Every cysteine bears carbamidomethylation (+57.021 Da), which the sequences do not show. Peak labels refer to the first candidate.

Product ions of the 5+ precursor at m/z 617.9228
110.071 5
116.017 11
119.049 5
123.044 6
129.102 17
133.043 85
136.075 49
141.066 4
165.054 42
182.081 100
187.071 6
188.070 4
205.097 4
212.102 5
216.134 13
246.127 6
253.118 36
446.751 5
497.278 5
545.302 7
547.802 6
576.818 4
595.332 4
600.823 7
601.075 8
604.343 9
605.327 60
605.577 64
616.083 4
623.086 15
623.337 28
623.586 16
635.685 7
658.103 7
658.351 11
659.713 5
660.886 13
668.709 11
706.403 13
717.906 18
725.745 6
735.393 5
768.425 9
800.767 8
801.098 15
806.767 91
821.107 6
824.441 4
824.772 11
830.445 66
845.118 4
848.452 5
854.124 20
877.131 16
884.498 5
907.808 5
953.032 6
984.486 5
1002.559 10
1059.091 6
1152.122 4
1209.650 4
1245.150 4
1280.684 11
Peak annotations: 110.07 (imm H), 133.04 (imm C(cam)), 136.08 (imm Y), 182.08 (y1+), 187.07 (internal GE), 212.10 (internal NP), 216.13 (b2+), 253.12 (y2+), 446.75 (b8++), 497.28 (b9++), 545.30 (b5+), 547.80 (b10++), 595.33 (b11-H2O++), 604.34 (b11++), 635.69 (b17+++), 660.89 (b12++), 668.71 (b18+++), 706.40 (b19+++), 717.91 (b13++), 768.43 (b21+++), 806.77 (b22+++), 830.45 (b23+++), 854.12 (b24+++), 884.50 (b16++), 953.03 (b17++), 1002.56 (b18++), 1059.09 (b19++), 1209.65 (b22++), 1280.68 (b24++)
Top candidate: SKNSKPIHTTILNPHVHVIGEDAACIAY
Estimated confidence: 99%
Modified residues: only the fixed ones; Formula: C136H217N39O41S; Calculated monoisotopic mass: 3084.5815 Da; Source protein: Calcium/calmodulin-dependent protein kinase type II subunit gamma (CAMK2G, Q13555); Location: 484-511; Precursor neutral mass: 3084.578 Da; Residues the ladder does not order: S1-K2, N3-K5, P6-H8, P14-V16, G20-E21, C25-I26

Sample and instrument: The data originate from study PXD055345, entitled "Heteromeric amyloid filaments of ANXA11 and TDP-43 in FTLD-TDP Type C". Sample origin: Homo sapiens. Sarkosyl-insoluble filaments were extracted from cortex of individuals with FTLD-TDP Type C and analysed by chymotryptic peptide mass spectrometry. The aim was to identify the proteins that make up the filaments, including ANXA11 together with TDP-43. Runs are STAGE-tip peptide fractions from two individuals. The sample: material: prefrontal cortex, sarkosyl-insoluble filament extract; clinical group: FTLD-TDP type C; extract: sarkosyl-insoluble, chymotrypsin digest; fraction: 1. Protein digestion was performed with chymotrypsin. Fragmentation by HCD; spectra measured on Q Exactive Plus.